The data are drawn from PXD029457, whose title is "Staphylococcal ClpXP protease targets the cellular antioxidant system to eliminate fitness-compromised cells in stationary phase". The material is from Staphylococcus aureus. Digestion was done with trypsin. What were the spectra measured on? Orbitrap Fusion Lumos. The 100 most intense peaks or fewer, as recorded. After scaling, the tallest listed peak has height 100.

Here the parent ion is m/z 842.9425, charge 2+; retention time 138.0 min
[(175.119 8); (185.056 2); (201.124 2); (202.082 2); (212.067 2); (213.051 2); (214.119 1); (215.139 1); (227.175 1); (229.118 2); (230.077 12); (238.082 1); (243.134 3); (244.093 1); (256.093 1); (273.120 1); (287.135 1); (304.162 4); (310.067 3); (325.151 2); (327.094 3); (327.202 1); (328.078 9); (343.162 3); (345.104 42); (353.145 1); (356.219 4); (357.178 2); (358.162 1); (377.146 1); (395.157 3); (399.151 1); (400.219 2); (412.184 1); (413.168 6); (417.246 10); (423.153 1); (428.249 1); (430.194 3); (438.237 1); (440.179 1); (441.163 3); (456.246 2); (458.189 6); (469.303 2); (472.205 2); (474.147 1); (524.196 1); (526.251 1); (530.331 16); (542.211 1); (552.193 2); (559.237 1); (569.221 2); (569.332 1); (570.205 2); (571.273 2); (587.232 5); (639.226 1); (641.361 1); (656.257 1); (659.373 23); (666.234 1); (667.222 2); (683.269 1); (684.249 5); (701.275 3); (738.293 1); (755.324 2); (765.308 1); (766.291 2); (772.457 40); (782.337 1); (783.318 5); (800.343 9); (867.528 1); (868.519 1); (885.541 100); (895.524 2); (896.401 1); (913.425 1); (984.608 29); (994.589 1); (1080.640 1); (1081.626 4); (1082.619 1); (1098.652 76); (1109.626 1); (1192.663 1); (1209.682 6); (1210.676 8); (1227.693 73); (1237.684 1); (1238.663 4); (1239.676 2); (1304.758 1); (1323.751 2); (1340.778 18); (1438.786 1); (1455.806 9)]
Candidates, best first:
#1 DNDLENVLLEIIER, 99%
Mods: none | Precursor mass error: +1.5 ppm | Intensity explained: 91% | Neutral mass: 1683.870 Da | Stretches of unproven order: D1-N2
Ion assignments:
175.12 y1
201.12 int DL-CO
202.08 a2
212.07 b2-H2O
213.05 b2-NH3
214.12 int NV
215.14 int LE-CO
227.18 int LL
229.12 int DL
230.08 b2
243.13 int LE
244.09 int EN
287.14 y2-NH3
304.16 y2
327.09 b3-H2O
327.20 int NVL
328.08 b3-NH3
343.16 int NDL
345.10 b3
356.22 int LLE
357.18 int LEN
358.16 int DLE
400.22 y3-NH3
417.25 y3
430.19 a4
440.18 b4-H2O
441.16 b4-NH3
456.25 int LENV
458.19 b4
469.30 int LLEI
472.21 int NDLE
530.33 y4
559.24 a5
569.22 b5-H2O
570.21 b5-NH3
587.23 b5
641.36 y5-H2O
659.37 y5
683.27 b6-H2O
684.25 b6-NH3
701.28 b6
772.46 y6
782.34 b7-H2O
783.32 b7-NH3
800.34 b7
867.53 y7-H2O
868.52 y7-NH3
885.54 y7
896.40 b8-NH3
913.43 b8
984.61 y8
1080.64 y9-H2O
1081.63 y9-NH3
1098.65 y9
1209.68 y10-H2O
1210.68 y10-NH3
1227.69 y10
1323.75 y11-NH3
1340.78 y11
1438.79 y12-NH3
1455.81 y12